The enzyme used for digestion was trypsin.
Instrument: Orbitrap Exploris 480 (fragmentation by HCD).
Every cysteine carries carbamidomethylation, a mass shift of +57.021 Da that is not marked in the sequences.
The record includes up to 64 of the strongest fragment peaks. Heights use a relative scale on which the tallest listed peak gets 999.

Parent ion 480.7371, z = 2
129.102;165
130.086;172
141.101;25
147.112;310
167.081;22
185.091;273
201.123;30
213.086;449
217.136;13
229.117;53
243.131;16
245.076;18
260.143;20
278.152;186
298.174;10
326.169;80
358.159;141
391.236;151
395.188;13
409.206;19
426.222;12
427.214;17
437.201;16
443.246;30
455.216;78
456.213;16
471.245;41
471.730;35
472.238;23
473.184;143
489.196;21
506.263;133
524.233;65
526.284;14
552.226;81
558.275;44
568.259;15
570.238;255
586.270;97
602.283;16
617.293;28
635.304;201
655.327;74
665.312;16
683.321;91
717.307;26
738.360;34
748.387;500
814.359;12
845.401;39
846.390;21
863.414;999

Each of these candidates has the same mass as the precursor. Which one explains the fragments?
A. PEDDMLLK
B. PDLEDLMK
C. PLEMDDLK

Best fit: B

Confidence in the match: 99%
Interpreted peaks: 129.102 is y1-H2O; 130.086 is y1-NH3; 147.112 is y1; 185.091 is a2; 201.123 is int(DL-CO); 213.086 is b2; 229.117 is int(DL); 243.131 is int(LE); 245.076 is int(ED); 260.143 is y2-H2O; 278.152 is y2; 298.174 is a3; 326.169 is b3; 358.159 is int(DLE); 391.236 is y3; 427.214 is a4; 437.201 is b4-H2O; 455.216 is b4; 471.245 is int(LEDL); 471.730 is precursor-H2O²⁺; 473.184 is int(DLED); 489.196 is int(EDLM); 506.263 is y4; 552.226 is b5-H2O; 570.238 is b5; 617.293 is y5-H2O; 635.304 is y5; 655.327 is a6; 665.312 is b6-H2O; 683.321 is b6; 748.387 is y6; 814.359 is b7; 845.401 is y7-H2O; 846.390 is y7-NH3; 863.414 is y7